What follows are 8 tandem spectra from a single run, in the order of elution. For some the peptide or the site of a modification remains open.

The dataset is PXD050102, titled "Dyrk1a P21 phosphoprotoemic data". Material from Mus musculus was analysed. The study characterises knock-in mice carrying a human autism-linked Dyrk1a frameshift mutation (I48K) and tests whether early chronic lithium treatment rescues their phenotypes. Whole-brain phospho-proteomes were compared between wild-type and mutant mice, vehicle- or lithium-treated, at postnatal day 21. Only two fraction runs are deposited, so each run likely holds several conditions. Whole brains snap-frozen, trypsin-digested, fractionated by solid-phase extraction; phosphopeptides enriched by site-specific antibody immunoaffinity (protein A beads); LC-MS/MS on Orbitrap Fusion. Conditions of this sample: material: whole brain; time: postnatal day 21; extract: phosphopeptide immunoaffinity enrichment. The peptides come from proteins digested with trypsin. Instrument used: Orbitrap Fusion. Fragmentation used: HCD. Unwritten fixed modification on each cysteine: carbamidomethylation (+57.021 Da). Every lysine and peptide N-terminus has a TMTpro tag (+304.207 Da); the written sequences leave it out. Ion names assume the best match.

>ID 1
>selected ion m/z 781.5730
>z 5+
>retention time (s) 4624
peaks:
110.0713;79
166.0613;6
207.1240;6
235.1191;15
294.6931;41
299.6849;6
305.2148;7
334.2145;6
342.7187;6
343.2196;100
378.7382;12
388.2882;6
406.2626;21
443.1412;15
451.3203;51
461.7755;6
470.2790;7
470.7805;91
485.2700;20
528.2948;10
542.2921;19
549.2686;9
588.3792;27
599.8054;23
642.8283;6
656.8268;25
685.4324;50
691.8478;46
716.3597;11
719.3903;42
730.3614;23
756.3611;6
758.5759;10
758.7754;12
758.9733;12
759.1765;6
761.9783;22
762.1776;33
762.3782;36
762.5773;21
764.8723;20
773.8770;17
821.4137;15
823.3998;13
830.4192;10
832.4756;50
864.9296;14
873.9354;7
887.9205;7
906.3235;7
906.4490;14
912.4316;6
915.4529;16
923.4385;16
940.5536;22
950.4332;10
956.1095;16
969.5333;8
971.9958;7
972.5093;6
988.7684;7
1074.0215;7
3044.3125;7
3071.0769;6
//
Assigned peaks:
451.3203 y1
588.3792 y2
294.6931 y2 2+
685.4324 y3
343.2196 y3 2+
378.7382 y4 2+
940.5536 y6
470.7805 y6 2+
528.2948 y7 2+
691.8478 y10 2+
406.2626 b1
719.3903 b4
832.4756 b5
969.5333 b6
485.2700 b6 2+
542.2921 b7 2+
599.8054 b8 2+
656.8268 b9 2+
730.3614 b10 2+
773.8770 b11 2+
830.4192 b12 2+
873.9354 b13 2+
950.4332 b23 3+
988.7684 b24 3+
461.7755 y6-H2O 2+
823.3998 y13-H3PO4 2+
887.9205 y14-H3PO4 2+
923.4385 y15-H3PO4 2+
1074.0215 y18-H3PO4 2+
764.8723 b11-H2O 2+
821.4137 b12-H2O 2+
864.9296 b13-H2O 2+
915.4529 b14-H2O 2+
971.9958 b15-H2O 2+
3044.3125 b25-NH3
761.9783 parent-H3PO4 5+
207.1240 HP-CO internal
235.1191 HP internal
443.1412 PN(deam)DD internal
110.0713 Imm-H
305.2148 cleaved tag
762.1776 parent-H3PO4 5+ M+1
762.3782 parent-H3PO4 5+ M+2
762.5773 parent-H3PO4 5+ M+3
Potential peptides:
1. TPSELHNDNFSLSTIAEGS(ph)HPN(deam)DDPSAPHK, probable
Protein match: Isoform 2 of Chondroitin sulfate proteoglycan 5 (Cspg5, Q71M36-2)
Residues: 465-494

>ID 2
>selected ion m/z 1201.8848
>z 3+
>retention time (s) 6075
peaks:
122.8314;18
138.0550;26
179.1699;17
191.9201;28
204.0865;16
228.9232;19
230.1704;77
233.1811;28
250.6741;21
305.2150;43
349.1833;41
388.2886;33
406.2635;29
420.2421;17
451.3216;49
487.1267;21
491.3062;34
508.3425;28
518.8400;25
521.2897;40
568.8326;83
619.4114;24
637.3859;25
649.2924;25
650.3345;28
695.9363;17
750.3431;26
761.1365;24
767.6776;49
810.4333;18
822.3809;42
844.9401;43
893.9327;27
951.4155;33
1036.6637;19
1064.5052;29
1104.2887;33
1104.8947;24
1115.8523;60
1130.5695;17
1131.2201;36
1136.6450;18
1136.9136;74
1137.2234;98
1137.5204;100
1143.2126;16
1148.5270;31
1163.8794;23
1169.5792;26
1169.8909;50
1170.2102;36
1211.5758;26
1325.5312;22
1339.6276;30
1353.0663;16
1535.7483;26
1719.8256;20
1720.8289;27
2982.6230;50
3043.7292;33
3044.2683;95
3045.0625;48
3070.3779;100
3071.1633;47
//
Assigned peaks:
349.1833 y3
649.2924 y7
750.3431 y8
951.4155 y10
1064.5052 y11
1211.5758 y12
1339.6276 y13
1535.7483 y15
1719.8256 y17
406.2635 b1
521.2897 b2
1136.6450 b6-H3PO4
568.8326 b6-H3PO4 2+
810.4333 b10-H3PO4 2+
893.9327 b11-H3PO4 2+
305.2150 cleaved tag
1720.8289 y17 M+1
Potential peptides:
1. TN(deam)GKGS(ph)PEEQS(ph)PSPVQFINSTGAGDSSR, probable
Protein match: Centrosomal protein of 41 kDa (Cep41, Q99NF3)
Residues: 109-136

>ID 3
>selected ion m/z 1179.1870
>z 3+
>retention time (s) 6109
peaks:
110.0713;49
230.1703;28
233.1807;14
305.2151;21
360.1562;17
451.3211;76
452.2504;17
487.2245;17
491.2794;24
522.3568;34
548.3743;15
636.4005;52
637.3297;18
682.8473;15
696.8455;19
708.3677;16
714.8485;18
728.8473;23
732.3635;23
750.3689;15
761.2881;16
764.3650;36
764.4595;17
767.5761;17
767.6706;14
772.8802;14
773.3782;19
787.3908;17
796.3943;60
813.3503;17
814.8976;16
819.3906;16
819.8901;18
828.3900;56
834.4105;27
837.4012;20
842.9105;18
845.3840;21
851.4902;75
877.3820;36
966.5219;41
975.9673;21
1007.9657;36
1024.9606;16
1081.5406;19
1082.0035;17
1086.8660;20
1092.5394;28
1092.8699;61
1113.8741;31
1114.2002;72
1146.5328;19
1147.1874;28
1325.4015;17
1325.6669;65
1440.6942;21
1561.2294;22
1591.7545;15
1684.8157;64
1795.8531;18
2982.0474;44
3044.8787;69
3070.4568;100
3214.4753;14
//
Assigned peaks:
451.3211 y1
522.3568 y2
636.4005 y3
764.4595 y4
851.4902 y5
966.5219 y6
1081.5406 y7
1325.6669 y9
1440.6942 y10
1684.8157 y12
842.9105 y12 2+
452.2504 b1
637.3297 b3
708.3677 b4
1795.8531 y13-NH3
834.4105 b6-H3PO4
813.3503 b13-H3PO4 2+
877.3820 b14-H3PO4 2+
360.1562 PFD internal
110.0713 Imm-H
305.2151 cleaved tag
Potential peptides:
1. M(ox)GQAGS(ph)TIS(ph)N(deam)SHAQPFDFPDDSQNAK, probable
Protein match: Gap junction alpha-1 protein (Gja1, P23242)
Residues: 320-345

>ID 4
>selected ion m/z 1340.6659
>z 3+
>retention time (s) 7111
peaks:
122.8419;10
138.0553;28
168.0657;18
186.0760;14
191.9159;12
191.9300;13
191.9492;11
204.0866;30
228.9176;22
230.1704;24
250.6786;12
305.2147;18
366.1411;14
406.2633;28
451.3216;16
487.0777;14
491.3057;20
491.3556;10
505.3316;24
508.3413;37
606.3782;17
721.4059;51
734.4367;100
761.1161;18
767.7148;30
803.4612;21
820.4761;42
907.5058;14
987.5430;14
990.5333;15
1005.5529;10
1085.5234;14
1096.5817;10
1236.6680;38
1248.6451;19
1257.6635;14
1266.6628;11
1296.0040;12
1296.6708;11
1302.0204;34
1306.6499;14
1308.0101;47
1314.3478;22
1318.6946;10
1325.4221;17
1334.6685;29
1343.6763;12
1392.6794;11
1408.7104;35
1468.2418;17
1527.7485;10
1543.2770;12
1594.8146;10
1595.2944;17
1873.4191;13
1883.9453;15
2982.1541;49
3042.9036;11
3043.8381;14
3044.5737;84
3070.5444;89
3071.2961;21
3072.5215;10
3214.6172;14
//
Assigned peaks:
451.3216 y1
508.3413 y2
734.4367 y4
1005.5529 y7
1306.6499 y22 2+
1392.6794 y24 2+
406.2633 b1
505.3316 b2
606.3782 b3
721.4059 b4
820.4761 b5
907.5058 b6
1236.6680 b9
1408.7104 b11
1096.5817 b19 2+
803.4612 y5-H2O
987.5430 y7-H2O
1318.6946 y10-H3PO4
1257.6635 y22-H3PO4 2+
1343.6763 y24-H3PO4 2+
990.5333 b7-H2O
1594.8146 b29-H3PO4 2+
1308.0101 parent-H3PO4 3+
1334.6685 parent-H2O 3+
305.2147 cleaved tag
Potential peptides:
1. TVTDVSTIDGN(deam)AAELVSGRPLSDT(ph)TEPSSPEGK, probable
Protein match: Isoform 7 of PALM2-AKAP2 fusion protein (Pakap, O54931-7)
Residues: 320-352

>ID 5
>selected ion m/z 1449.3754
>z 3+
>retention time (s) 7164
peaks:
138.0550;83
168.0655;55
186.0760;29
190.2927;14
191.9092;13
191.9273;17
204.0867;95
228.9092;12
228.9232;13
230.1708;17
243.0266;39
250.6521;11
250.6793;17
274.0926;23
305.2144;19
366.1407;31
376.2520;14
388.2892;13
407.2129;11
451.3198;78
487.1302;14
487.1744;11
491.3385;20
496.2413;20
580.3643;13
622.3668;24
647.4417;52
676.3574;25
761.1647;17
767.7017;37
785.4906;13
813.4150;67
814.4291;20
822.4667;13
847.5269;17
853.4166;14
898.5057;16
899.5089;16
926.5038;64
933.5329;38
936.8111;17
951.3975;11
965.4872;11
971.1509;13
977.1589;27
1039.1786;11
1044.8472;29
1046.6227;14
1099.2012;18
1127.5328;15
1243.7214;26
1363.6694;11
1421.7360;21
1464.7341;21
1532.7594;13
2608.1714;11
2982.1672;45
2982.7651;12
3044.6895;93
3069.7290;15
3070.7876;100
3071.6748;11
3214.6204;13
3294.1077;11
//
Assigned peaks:
451.3198 y1
647.4417 y3
376.2520 b1
676.3574 b4
813.4150 b5
407.2129 b5 2+
926.5038 b6
1421.7360 b11
898.5057 a6
496.2413 PPVSD internal
305.2144 cleaved tag
899.5089 a6 M+1
Potential peptides:
1. AQGDHLPPVSDPFDNNNQIAYVDQSDSVDSS(ph)PVK isolated at M+2, outside chance

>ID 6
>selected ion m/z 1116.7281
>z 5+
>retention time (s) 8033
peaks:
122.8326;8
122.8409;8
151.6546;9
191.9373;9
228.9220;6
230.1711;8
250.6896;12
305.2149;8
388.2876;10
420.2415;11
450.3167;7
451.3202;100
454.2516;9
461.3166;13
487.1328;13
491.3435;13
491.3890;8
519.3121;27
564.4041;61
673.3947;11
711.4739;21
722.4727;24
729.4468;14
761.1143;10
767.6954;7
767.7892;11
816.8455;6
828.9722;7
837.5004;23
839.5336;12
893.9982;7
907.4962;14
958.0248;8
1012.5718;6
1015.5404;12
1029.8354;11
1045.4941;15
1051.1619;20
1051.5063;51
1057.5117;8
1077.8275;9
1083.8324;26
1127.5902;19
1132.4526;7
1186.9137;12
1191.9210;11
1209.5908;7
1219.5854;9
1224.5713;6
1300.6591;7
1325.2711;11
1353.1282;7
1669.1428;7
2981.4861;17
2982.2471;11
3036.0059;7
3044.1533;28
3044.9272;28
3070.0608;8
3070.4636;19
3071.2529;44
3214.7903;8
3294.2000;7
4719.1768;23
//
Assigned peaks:
451.3202 y1
564.4041 y2
722.4727 y4
837.5004 y5
420.2415 b1
519.3121 b2
729.4468 b4
1012.5718 b7
1127.5902 b8
828.9722 b10 2+
958.0248 b12 2+
1015.5404 b13 2+
1224.5713 b24 3+
1209.5908 b17-H3PO4 2+
305.2149 cleaved tag
Potential peptides:
1. DVPLGPEDPKEEDGS(ph)FDYSDEDNKPLQGS(ph)QTS(ph)LDGTIK, outside chance
2. DVPLGPEDPKEEDGS(ph)FDYS(ph)DEDNKPLQGSQTS(ph)LDGTIK, outside chance
3. DVPLGPEDPKEEDGS(ph)FDYSDEDNKPLQGSQT(ph)S(ph)LDGTIK, outside chance
4. DVPLGPEDPKEEDGS(ph)FDYSDEDNKPLQGS(ph)QT(ph)SLDGTIK, outside chance
The doubt is over which residue is modified.

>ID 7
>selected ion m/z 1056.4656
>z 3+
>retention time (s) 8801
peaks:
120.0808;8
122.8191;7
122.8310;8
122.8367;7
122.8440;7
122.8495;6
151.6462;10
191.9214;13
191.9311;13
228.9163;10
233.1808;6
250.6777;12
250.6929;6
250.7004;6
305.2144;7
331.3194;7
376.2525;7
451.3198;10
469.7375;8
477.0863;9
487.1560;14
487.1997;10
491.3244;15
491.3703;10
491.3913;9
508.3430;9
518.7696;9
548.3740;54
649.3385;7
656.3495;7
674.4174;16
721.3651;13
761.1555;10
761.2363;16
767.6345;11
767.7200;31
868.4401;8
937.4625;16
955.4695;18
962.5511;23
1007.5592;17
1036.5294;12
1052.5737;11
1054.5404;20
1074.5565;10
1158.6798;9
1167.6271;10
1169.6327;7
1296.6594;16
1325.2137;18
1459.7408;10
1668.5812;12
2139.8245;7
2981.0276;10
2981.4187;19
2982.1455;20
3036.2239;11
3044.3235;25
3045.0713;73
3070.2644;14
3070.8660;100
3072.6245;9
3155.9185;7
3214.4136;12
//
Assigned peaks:
451.3198 y1
548.3740 y2
721.3651 b4
868.4401 b5
955.4695 b6
1054.5404 b7
1167.6271 b8
1296.6594 b9
1459.7408 b10
674.4174 y4-H3PO4
937.4625 b6-H2O
1036.5294 b7-H2O
120.0808 Imm-F
305.2144 cleaved tag
Potential peptides:
1. ESAEFSVLEYSEM(ox)GSS(ph)FNGS(ph)PK isolated at M+1, uncertain
2. ESAEFSVLEYSEM(ox)GS(ph)SFNGS(ph)PK isolated at M+1, outside chance
3. ESAEFSVLEYS(ph)EM(ox)GSSFNGS(ph)PK isolated at M+1, outside chance
The doubt is over which residue is modified.
Protein match: Reticulon-4 (Rtn4, Q99P72)
Residues: 272-293

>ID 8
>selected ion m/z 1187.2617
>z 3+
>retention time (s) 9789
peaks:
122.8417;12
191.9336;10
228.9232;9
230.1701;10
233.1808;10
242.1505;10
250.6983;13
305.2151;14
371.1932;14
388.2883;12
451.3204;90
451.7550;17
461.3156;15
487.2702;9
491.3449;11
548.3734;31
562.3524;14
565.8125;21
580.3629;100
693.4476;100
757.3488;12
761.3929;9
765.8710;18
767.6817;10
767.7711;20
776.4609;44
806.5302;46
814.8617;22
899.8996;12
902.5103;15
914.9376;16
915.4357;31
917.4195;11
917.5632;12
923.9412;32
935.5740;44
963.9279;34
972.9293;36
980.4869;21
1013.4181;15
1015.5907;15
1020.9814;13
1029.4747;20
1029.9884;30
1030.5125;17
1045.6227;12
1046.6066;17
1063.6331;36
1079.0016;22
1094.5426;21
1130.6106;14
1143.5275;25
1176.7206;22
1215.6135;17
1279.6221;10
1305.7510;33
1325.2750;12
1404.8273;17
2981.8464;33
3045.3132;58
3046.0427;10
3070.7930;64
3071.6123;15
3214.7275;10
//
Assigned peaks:
451.3204 y1
580.3629 y2
693.4476 y3
806.5302 y4
935.5740 y5
1063.6331 y6
1176.7206 y7
1305.7510 y8
1404.8273 y9
461.3156 b1
562.3524 y2-H2O
917.5632 y5-H2O
1045.6227 y6-H2O
1046.6066 y6-NH3
902.5103 b6-H3PO4
451.7550 b6-H3PO4 2+
1015.5907 b7-H3PO4
1130.6106 b8-H3PO4
565.8125 b8-H3PO4 2+
757.3488 b11-H2O 2+
814.8617 b12-H2O 2+
972.9293 b15-H3PO4 2+
1029.4747 b16-H3PO4 2+
1079.0016 b17-H3PO4 2+
1143.5275 b18-H3PO4 2+
242.1505 QI internal
371.1932 ELQ internal
305.2151 cleaved tag
Potential peptides:
1. RLS(ph)N(deam)GSIDSTDDT(ph)SQIVELQELLEK, probable
Protein match: Liprin-alpha-2 (Ppfia2, Q8BSS9)
Residues: 255-279